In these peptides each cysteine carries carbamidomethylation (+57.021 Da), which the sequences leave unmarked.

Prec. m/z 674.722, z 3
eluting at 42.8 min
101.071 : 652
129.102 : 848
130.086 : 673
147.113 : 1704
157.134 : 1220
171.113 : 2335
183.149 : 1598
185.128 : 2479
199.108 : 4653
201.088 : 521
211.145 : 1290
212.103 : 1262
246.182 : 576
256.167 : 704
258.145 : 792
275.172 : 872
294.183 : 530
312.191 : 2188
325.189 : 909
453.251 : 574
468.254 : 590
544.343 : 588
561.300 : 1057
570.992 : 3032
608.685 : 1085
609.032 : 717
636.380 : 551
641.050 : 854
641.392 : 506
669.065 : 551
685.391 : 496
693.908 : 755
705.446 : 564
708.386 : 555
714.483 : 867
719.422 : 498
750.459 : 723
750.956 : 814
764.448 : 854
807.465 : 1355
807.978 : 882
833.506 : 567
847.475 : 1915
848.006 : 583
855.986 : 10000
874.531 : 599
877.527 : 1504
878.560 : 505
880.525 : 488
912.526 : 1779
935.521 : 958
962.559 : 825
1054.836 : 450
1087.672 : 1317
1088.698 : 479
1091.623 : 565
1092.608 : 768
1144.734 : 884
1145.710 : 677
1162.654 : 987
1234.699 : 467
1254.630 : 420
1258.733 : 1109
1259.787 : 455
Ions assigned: imm(Q) (101.071), y1-H2O (129.102), y1-NH3 (130.086), y1 (147.113), a2 (171.113), int. PL-CO (183.149), b2 (199.108), int. PL (211.145), int. PN (212.103), y2-NH3 (258.145), y2 (275.172), b3-H2O (294.183), b3 (312.191), int. LPN (325.189), int. PNLQ (453.251), y9^2 (544.343), y15^3 (570.992), b6 (636.380), y12-NH3^2 (685.391), y12^2 (693.908), y14^2 (807.465), y15-NH3^2 (847.475), y15^2 (855.986), y7 (877.527), y16^2 (912.526), y9 (1087.672), y11 (1258.733)
Candidates, best first:
#1 TPLPNLQNGPIYARVIQK: very strong
Monoisotopic mass: 2021.1422 Da | Intensity explained: 62% | Organism: Homo sapiens

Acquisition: The sample was obtained from Homo sapiens. These are HCD spectra.